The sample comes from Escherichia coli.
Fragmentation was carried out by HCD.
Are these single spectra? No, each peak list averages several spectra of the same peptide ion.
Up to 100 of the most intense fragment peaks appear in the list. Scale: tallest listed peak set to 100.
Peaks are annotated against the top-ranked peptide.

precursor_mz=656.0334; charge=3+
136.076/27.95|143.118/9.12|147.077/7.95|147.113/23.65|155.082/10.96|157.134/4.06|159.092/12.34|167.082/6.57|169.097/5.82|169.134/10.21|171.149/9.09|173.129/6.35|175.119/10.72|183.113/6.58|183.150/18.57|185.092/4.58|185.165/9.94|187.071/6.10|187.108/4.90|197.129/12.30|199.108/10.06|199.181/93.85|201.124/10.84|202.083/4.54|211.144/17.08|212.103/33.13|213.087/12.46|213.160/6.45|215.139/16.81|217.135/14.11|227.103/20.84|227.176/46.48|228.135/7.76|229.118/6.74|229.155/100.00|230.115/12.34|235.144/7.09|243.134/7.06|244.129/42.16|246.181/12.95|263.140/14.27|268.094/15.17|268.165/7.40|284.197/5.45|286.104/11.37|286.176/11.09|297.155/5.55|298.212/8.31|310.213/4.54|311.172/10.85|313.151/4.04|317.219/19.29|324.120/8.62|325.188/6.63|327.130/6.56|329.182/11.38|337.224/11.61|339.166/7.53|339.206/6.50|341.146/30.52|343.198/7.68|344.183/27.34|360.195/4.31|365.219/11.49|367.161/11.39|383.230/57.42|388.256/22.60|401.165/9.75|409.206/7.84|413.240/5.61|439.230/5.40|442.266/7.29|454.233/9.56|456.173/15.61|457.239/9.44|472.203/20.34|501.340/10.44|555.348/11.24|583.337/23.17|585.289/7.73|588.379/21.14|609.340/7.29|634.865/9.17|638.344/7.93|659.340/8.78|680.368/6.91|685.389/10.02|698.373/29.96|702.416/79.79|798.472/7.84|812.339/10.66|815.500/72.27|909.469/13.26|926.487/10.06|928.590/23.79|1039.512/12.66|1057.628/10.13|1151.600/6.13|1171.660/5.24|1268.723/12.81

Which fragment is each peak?
y1 = 147.113; int SL-CO = 173.129; int SL-H2O = 183.113; int DP-CO = 185.092; int AD = 187.071; a2 = 199.181; int SL = 201.124; int NS = 202.083; int PN = 212.103; int DP = 213.087; int EL-CO = 215.139; b2 = 227.176; int LN = 228.135; int ID = 229.118; y2-NH3 = 229.155; int EL = 243.134; y2 = 246.181; y6-NH3++ = 286.176; b3 = 298.212; y3 = 317.219; int DPN = 327.130; int PNE = 341.146; y7-NH3++ = 343.198; y4 = 388.256; int DGID = 401.165; b4 = 413.240; int PNEL = 454.233; int DPNE = 456.173; y5 = 501.340; y12++ = 634.865; b7-H2O = 680.368; y7-NH3 = 685.389; b7 = 698.373; y7 = 702.416; y8-NH3 = 798.472; y8 = 815.500; b9 = 909.469; y9 = 928.590; y10 = 1057.628; b11 = 1151.600; y11 = 1171.660; y12 = 1268.723

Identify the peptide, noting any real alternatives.
1. LIADGIDPNELLNSLAAVK (prob. 99%)

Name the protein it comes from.
DNA-binding protein H-NS (hns, P0ACF8), residues 65 to 83.